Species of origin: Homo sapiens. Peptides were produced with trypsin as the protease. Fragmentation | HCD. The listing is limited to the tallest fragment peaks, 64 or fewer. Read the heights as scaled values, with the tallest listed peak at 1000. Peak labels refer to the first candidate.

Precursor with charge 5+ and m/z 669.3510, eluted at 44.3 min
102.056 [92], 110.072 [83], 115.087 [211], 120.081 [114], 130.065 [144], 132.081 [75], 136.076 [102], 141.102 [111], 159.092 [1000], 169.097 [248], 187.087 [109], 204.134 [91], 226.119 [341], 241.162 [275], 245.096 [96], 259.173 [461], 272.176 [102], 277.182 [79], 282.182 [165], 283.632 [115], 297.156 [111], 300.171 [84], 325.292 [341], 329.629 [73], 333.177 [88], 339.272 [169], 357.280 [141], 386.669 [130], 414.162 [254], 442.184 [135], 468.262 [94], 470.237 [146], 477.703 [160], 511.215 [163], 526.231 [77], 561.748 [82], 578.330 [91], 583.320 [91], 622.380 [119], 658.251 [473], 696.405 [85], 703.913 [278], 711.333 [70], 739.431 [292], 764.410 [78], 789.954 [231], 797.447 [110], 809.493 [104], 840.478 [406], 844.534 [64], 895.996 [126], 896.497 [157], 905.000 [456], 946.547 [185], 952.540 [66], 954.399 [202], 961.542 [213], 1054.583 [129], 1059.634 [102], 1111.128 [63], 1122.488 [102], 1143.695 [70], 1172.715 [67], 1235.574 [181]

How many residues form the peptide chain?
30 residues in total.

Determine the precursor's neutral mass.
3341.719 Da, where the mass equals 5 times (m/z − 1.00728).

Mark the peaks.
159.092 Imm-W
658.251 b6
905.000 y16^2
840.478 y15^2
226.119 PQ internal
739.431 y13^2
703.913 y12^2
414.162 b4
169.097 AP internal
789.954 y14^2
961.542 y17^2
954.399 b9
946.547 y8
1235.574 b12
282.182 PAL internal
511.215 b5
896.497 y16-18^2 13C
470.237 y4
1054.583 y18^2
895.996 y16-18^2
622.380 y11^2
297.156 PQA internal
141.102 AP-28 internal
809.493 y7
272.176 LW-28 internal
1122.488 b11
136.076 Imm-Y
1059.634 y9
245.096 PM(ox) internal
468.262 PALW internal
102.056 Imm-E
204.134 y2
578.330 PQAPAL internal
583.320 y5
333.177 y3
696.405 y6
300.171 LW internal
110.072 Imm-H
1172.715 y10
952.540 y17-18^2
1111.128 y19^2

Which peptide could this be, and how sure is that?
NPSDPM(ox)PQAPALWIETTAYALLHLLLHEGK (confidence 95%)